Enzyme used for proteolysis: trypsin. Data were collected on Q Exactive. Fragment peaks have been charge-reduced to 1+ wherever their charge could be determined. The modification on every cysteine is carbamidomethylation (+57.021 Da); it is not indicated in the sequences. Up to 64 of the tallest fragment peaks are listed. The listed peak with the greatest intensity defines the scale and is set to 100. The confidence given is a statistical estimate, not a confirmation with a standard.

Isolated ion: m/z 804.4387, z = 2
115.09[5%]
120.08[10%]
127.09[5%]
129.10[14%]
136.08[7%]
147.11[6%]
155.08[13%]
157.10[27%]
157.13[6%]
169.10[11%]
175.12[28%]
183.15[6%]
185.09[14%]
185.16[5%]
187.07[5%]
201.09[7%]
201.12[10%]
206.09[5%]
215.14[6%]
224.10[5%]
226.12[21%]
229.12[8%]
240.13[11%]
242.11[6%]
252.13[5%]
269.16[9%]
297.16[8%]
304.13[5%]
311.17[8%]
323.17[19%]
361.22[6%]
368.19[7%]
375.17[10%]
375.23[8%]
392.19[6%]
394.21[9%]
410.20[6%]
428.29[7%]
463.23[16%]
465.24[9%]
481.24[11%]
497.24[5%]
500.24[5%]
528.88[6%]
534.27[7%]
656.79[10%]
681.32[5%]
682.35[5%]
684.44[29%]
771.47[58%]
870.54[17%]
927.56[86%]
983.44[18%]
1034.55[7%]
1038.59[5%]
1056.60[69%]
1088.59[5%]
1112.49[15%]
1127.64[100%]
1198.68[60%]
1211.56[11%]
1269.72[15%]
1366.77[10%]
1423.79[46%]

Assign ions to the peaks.
175.12 = y(1), 375.23 = y(3), 684.44 = y(6), 771.47 = y(7), 870.54 = y(8), 927.56 = y(9), 1056.60 = y(10), 1127.64 = y(11), 1198.68 = y(12), 1269.72 = y(13), 1366.77 = y(14), 1423.79 = y(15), 185.09 = b(2), 242.11 = b(3), 410.20 = b(5), 481.24 = b(6), 681.32 = b(8), 1038.59 = y(10)-H2O, 224.10 = b(3)-H2O, 392.19 = b(5)-H2O, 463.23 = b(6)-H2O, 534.27 = b(7)-H2O, 157.10 = a(2), 127.09 = PG-CO internal, 155.08 = PG internal, 169.10 = PA internal, 187.07 = EG internal, 201.09 = AE internal, 201.12 = TV internal, 215.14 = IT internal, 226.12 = GPA internal, 240.13 = PAA internal, 252.13 = PGP internal, 297.16 = GPAA internal, 311.17 = PAAA internal, 323.17 = PGPA internal, 394.21 = PGPAA internal, 465.24 = PGPAAA internal, 497.24 = PAAAEG internal

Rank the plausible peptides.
{"SPGPAAAEGVSPVITVR": "very strong, 99%"}

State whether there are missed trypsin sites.
Count: 0.

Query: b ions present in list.
b2, b3, b5, b6 and b8.